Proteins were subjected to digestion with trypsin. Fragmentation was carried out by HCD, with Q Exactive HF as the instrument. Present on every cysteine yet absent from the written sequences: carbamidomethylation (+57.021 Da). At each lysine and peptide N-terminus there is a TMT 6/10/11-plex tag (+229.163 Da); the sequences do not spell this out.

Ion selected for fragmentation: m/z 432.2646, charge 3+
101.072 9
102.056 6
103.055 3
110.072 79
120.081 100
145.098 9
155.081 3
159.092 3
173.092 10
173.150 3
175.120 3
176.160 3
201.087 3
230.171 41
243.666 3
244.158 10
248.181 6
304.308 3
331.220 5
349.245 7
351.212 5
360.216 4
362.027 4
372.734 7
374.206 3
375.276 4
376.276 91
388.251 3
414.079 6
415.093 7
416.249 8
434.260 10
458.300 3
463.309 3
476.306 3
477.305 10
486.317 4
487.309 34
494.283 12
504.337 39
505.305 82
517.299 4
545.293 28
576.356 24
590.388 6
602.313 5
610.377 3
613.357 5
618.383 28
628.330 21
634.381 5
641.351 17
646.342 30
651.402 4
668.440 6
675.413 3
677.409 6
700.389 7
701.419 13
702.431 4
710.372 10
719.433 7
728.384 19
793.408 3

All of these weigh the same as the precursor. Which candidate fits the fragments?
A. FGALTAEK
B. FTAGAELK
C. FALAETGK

Answer: A
The b and y ion matches total 7 for A, 1 for B and 1 for C.

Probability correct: 99%
Interpreted peaks:
- imm E, 102.056
- imm F, 120.081
- int. TA-CO, 145.098
- int. TA-H2O, 155.081
- int. TA, 173.092
- int. AE, 201.087
- intact tag, 230.171
- y_2-H2O 2+, 244.158
- a_1, 349.245
- y_1, 376.276
- b_2-H2O, 416.249
- b_2, 434.260
- a_3, 477.305
- y_2-H2O, 487.309
- b_3, 505.305
- y_3, 576.356
- a_4, 590.388
- b_4, 618.383
- y_4, 677.409
- b_5-H2O, 701.419
- b_5, 719.433